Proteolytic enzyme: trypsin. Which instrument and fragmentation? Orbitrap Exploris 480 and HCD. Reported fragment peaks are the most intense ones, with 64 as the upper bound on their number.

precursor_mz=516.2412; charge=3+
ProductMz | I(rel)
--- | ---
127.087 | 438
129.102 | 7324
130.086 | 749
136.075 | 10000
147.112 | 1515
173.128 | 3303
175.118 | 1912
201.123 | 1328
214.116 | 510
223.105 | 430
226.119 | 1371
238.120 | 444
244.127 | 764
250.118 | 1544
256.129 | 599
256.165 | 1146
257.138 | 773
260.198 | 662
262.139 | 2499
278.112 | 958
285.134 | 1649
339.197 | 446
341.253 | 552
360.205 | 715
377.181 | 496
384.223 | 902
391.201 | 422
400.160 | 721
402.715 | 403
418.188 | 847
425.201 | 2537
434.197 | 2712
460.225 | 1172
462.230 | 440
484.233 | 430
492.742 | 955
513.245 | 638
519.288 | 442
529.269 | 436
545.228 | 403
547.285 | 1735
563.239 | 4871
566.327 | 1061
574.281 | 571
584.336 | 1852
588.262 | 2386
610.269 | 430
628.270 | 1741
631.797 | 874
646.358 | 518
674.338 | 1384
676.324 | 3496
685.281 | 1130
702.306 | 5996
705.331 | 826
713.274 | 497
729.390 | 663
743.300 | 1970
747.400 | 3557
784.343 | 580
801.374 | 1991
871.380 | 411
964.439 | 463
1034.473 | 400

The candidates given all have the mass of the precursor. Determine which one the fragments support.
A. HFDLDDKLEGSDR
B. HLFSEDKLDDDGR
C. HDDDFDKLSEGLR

Choice A, HFDLDDKLEGSDR.

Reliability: confident
Peaks accounted for: 175.118 is y1, 377.181 is y3, 434.197 is y4, 563.239 is y5, 676.324 is y6, 402.715 is y7++, 460.225 is y8++, 1034.473 is y9, 574.281 is y10++, 631.797 is y11++, 705.331 is y12++, 285.134 is b2, 400.160 is b3, 513.245 is b4, 628.270 is b5, 743.300 is b6, 492.742 is b8++, 545.228 is y5-H2O, 484.233 is b8-NH3++, 257.138 is a2